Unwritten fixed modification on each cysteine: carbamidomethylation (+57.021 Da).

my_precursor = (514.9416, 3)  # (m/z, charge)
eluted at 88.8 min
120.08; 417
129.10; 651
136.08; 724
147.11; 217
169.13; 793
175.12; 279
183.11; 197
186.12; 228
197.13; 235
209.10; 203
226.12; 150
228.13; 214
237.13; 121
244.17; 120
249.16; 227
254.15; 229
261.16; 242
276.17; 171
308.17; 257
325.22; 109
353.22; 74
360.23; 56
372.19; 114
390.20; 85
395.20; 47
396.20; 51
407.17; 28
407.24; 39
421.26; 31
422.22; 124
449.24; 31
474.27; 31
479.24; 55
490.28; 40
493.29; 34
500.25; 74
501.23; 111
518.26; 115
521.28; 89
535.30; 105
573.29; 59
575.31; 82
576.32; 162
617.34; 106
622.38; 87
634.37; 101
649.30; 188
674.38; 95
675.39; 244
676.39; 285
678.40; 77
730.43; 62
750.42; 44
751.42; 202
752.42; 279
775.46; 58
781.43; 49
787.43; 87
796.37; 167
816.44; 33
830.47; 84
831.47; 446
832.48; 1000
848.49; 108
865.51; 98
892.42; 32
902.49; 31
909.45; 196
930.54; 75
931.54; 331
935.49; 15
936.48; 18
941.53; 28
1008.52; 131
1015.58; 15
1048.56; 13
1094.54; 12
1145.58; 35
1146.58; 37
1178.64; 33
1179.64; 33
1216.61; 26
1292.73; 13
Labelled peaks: 147.11 y1 +K | 261.16 y2 +N | 390.20 y3 +E | 518.26 y4 +Q | 649.30 y5 +M | 796.37 y6 +F | 909.45 y7 +L | 1008.52 y8 +V | 1145.58 y9 +H | 573.29 y9^2 | 1216.61 y10 +A | 228.13 b2 +LN | 535.30 b5 +VAH | 634.37 b6 +V | 129.10 y1-H2O | 372.19 y3-H2O | 500.25 y4-H2O | 501.23 y4-NH3 | 892.42 y7-NH3 | 617.34 b6-NH3 | 730.43 b7-NH3 | 308.17 internal VAH | 360.23 internal VLF | 407.17 internal FMQ | 407.24 internal VAHV | 421.26 internal AHVL | 422.22 internal NVAH | 120.08 immonium F | 1146.58 y9 13C
Leading candidate: LNVAHVLFMQENK (99%)
PTMs: none | Elemental formula: C69H111N19O19S | Error: +0.3 ppm | Share of listed intensity explained: 32% | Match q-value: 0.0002 | Observed mass: 1541.803 Da | Order not shown by the fragments: L1-N2

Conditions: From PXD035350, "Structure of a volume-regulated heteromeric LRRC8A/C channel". Species in the dataset: Homo sapiens and Mus musculus. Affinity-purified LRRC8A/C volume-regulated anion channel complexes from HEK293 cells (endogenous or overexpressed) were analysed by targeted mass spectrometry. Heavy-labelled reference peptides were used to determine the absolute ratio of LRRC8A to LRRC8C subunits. Peptides were produced with trypsin as the protease. Spectra from Orbitrap Exploris 480.